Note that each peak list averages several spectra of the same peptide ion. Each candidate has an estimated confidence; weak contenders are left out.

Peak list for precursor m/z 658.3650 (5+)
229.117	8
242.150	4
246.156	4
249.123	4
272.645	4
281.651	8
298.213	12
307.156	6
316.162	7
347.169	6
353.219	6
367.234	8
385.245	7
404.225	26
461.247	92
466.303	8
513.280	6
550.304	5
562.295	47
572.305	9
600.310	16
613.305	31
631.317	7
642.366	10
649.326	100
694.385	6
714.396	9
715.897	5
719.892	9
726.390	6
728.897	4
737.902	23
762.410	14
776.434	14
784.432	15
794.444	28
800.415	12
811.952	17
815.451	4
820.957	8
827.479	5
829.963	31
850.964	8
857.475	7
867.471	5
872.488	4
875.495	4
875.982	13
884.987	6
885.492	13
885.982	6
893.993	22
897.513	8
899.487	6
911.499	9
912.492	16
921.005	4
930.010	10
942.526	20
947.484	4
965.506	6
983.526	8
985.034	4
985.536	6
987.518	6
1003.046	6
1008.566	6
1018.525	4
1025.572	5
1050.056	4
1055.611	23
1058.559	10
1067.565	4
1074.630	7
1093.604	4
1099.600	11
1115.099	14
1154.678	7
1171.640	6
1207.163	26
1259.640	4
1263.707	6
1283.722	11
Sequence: ALLSVSDKAGIVEFAQALSARGVELLSTGGTAR
Confidence in the match: 0.99
Chemical formula: C143H243N41O47
Calculated mass: 3286.7885 Da
Residues whose order the peaks leave open: A1-L3, V5-G10, A20-E24, G30-T31, A32-R33
Peak identities: internal VE = 229.117; internal AGI = 242.150; y2 = 246.156; y6-H2O(2+) = 272.645; y6(2+) = 281.651; b3 = 298.213; y7-H2O(2+) = 316.162; internal FAQ = 347.169; b4-H2O = 367.234; b4 = 385.245; y4 = 404.225; y5 = 461.247; b5-H2O = 466.303; y6 = 562.295; y12-NH3(2+) = 572.305; y7-H2O = 631.317; b13(2+) = 642.366; y7 = 649.326; y14(2+) = 694.385; b14(2+) = 715.897; y15-H2O(2+) = 728.897; y15(2+) = 737.902; y8 = 762.410; y16(2+) = 794.444; b16(2+) = 815.451; y17-H2O(2+) = 820.957; y17(2+) = 829.963; b17(2+) = 850.964; y9 = 875.495; y18-H2O(2+) = 884.987; y18(2+) = 893.993; y19-NH3(2+) = 921.005; b10 = 942.526; y10-NH3 = 987.518; y20(2+) = 1003.046; b11 = 1055.611; y21-H2O(2+) = 1058.559; y21(2+) = 1067.565; b12 = 1154.678; b24(2+) = 1207.163; b25(2+) = 1263.707; b13 = 1283.722

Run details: The sample was prepared from Escherichia coli. Fragmentation method: HCD.